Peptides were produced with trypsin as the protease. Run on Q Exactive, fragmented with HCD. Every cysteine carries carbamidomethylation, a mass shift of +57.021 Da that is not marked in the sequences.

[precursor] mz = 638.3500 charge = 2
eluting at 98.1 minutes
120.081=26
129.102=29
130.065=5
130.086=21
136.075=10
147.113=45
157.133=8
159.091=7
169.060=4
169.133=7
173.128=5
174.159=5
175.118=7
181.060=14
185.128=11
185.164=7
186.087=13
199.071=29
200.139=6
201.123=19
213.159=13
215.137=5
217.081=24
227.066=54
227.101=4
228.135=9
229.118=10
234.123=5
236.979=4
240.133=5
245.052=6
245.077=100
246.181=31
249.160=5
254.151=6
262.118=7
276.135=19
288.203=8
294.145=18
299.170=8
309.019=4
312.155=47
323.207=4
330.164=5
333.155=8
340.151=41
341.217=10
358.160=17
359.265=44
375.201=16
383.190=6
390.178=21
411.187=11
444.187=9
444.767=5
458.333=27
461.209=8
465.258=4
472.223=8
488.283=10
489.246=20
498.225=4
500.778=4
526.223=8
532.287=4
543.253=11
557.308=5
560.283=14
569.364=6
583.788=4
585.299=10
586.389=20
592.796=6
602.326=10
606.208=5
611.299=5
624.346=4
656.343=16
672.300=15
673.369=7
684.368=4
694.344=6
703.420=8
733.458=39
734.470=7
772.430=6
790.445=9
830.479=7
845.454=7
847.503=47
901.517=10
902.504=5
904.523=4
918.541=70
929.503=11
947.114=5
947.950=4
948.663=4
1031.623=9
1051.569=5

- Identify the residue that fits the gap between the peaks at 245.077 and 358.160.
  The match is leucine or isoleucine (L/I): gap 113.083, residue mass 113.084.

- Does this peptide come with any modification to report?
  No modification to report.

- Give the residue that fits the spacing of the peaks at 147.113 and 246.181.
  The gap equals 99.068 and corresponds to valine (V), which has a residue mass of 99.068.

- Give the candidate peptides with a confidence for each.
  EDIANFQVLVK
P(correct): 99%

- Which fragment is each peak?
  147.11 y1 +K, 246.18 y2 +V, 359.27 y3 +L, 458.33 y4 +V, 586.39 y5 +Q, 733.46 y6 +F, 847.50 y7 +N, 918.54 y8 +A, 1031.62 y9 +I, 245.08 b2 +ED, 358.16 b3 +I, 129.10 y1-H2O, 130.09 y1-NH3, 569.36 y5-NH3, 830.48 y7-NH3, 901.52 y8-NH3, 227.07 b2-H2O, 340.15 b3-H2O, 411.19 b4-H2O, 672.30 b6-H2O, 217.08 a2, 330.16 a3, 157.13 internal IA-CO, 185.13 internal IA, 185.16 internal VL-CO, 186.09 internal AN, 200.14 internal QV-CO, 201.12 internal DI-CO, 213.16 internal VL, 228.14 internal QV, 229.12 internal DI, 234.12 internal NF-CO, 262.12 internal NF, 276.14 internal FQ, 299.17 internal IAN, 333.16 internal ANF, 341.22 internal QVL, 375.20 internal FQV, 390.18 internal NFQ, 488.28 internal FQVL, 489.25 internal NFQV, 120.08 F immonium

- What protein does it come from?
  Solute carrier family 15 member 3 (SLC15A3, Q8IY34), residues 305 to 315.

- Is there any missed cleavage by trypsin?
  No site was missed.